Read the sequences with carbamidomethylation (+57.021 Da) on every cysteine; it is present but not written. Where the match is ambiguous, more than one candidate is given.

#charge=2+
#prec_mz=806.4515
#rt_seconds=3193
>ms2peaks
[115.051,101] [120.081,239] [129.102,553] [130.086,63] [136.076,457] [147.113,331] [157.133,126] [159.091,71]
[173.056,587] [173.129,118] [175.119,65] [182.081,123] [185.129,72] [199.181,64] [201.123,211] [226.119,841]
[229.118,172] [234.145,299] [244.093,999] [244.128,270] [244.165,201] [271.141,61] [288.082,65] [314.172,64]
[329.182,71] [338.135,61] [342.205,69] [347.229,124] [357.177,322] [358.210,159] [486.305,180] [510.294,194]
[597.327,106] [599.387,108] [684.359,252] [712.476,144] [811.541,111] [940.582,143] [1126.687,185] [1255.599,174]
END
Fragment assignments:
| m/z | ion |
|---|---|
| 147.11 | y1 |
| 244.17 | y2 |
| 358.21 | y3 |
| 486.31 | y4 |
| 599.39 | y5 |
| 712.48 | y6 |
| 811.54 | y7 |
| 940.58 | y8 |
| 1126.69 | y10 |
| 173.06 | b1 |
| 244.09 | b2 |
| 357.18 | b3 |
| 129.10 | y1-H2O |
| 130.09 | y1-NH3 |
| 329.18 | a3 |
| 157.13 | internal AL-CO |
| 185.13 | internal AL |
| 201.12 | internal VE-CO |
| 229.12 | internal VE |
| 314.17 | internal ALE |
| 342.21 | internal EVL |
Possible sequences:
1. [+43.0058]-EALESVEVLIKNPK | 99%
Mods: carbamylation on the N-terminus | Elemental formula: C71H122N18O24 | Theoretical neutral mass: 1610.8879 Da | Precursor mass error: +0.3 ppm | From protein: Cytoskeleton-associated protein 5 (CKAP5, Q14008) | Protein positions: 298-311 | Organism: Homo sapiens

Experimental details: The sample was obtained from Homo sapiens. Cleaved with trypsin. Fragmentation by HCD.